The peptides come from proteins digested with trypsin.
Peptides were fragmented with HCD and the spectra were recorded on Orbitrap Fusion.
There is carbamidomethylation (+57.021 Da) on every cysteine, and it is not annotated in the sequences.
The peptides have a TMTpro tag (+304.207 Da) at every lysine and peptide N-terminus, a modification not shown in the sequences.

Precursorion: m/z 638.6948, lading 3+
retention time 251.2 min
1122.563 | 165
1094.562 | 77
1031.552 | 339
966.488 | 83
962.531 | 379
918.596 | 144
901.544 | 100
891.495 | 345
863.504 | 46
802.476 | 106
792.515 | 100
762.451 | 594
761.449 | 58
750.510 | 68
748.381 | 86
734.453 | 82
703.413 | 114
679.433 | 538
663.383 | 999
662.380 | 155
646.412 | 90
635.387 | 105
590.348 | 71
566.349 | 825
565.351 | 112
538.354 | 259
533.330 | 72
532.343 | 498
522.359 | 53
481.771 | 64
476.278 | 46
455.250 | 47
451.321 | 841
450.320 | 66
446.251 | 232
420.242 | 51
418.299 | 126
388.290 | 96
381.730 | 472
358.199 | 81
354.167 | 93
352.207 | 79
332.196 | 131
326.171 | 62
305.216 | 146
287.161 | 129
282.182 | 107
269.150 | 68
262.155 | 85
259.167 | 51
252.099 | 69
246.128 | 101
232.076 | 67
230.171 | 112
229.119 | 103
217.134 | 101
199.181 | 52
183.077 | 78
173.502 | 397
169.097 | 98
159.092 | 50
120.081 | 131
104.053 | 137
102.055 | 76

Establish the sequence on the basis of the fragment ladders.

Precursor record: m/z 638.6948 | charge 3+ | neutral mass 1913.063 Da.

y ions, from the C-terminus, starting at water plus a proton (19.018):
y1 451.321: +432.303 = K(+304.21)
y2 566.349: +115.028 = D
y3 679.433: +113.084 = L/I
y4 792.515: +113.082 = L/I
Difference between MH+ and the last y ion: 1121.55 = residues not identified by this step

b ions read from the N-terminal end; the starting point is a proton (1.007):
b1 418.299: +417.292 = L/I with the terminal +304.21
b2 532.343: +114.044 = N
b3 663.383: +131.040 = M
b4 762.451: +99.068 = V
b5 891.495: +129.044 = E
b6 962.531: +71.036 = A
b7 1122.563: +160.032 = C(+57.02)

The peptide matched here is LNMVEACLLDK; its mass is calculated as 1913.061 Da. The ladders do not distinguish L from I.

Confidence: secure, 99%
Peak annotations:
102.055,imm(E)
104.053,imm(M)
229.119,int(VE)
232.076,int(AC)
305.216,tag ion
418.299,b1
451.321,y1
532.343,b2
566.349,y2
635.387,a3
663.383,b3
679.433,y3
734.453,a4
762.451,b4
792.515,y4
863.504,a5
891.495,b5
962.531,b6
1094.562,a7
1122.563,b7